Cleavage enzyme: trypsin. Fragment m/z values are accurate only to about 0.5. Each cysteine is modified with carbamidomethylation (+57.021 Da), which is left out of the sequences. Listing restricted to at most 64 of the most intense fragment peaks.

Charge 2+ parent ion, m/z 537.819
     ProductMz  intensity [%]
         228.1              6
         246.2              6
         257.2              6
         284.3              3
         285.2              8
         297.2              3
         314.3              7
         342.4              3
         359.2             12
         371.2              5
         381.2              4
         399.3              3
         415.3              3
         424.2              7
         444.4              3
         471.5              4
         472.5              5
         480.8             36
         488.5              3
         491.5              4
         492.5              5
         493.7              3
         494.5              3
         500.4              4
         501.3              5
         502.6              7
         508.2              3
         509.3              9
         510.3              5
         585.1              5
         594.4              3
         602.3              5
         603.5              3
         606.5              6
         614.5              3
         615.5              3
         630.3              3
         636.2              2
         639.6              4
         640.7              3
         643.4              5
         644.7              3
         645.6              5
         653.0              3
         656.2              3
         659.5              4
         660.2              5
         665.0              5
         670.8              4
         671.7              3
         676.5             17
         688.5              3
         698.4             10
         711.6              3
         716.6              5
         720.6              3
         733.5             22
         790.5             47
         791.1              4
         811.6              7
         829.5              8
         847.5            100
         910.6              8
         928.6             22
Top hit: GGIGGGFGLLVK [near certain]
Mods: none
Chemical formula: C50H83N13O13
Calculated mass: 1073.6233 Da
Intensity explained: 63%
Peaks accounted for: 246.2 is y2, 359.2 is y3, 676.5 is y6, 733.5 is y7, 790.5 is y8, 847.5 is y9, 480.8 is y10++, 509.3 is y11++, 285.2 is b4, 399.3 is b6, 928.6 is b11, 659.5 is y6-NH3, 381.2 is b6-H2O, 698.4 is b9-H2O, 910.6 is b11-H2O, 257.2 is a4, 314.3 is a5